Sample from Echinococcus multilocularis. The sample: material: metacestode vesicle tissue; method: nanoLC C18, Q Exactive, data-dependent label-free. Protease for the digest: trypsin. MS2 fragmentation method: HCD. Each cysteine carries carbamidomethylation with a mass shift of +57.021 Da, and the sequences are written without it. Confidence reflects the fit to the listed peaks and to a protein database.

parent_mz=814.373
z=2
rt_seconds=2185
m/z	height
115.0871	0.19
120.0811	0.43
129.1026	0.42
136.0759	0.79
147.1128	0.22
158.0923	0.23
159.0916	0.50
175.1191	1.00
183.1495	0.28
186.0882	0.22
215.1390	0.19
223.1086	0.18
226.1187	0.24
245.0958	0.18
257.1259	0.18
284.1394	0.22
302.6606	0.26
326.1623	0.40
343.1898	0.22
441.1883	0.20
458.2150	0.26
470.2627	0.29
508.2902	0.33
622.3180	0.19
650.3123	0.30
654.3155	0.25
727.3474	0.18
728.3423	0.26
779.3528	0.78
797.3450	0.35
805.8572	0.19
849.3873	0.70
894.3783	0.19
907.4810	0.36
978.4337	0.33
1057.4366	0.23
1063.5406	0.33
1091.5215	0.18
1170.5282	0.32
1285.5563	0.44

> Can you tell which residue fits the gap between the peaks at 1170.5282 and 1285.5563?
The gap amounts to 115.0281; the matching residue is aspartate (D) at residue mass 115.0269.

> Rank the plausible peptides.
WRDLYDEICAMR, 0.99

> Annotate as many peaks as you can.
175.1191 is y1 | 136.0759 is immonium Y | 779.3528 is y6 | 849.3873 is b6 | 159.0916 is immonium W | 1285.5563 is y10 | 326.1623 is b2-NH3 | 978.4337 is b7 | 1170.5282 is y9 | 650.3123 is y5 | 458.2150 is b3 | 1057.4366 is y8 | 158.0923 is y1-NH3 | 343.1898 is b2 | 441.1883 is b3-NH3 | 894.3783 is y7 | 805.8572 is precursor-NH3++ | 1091.5215 is b8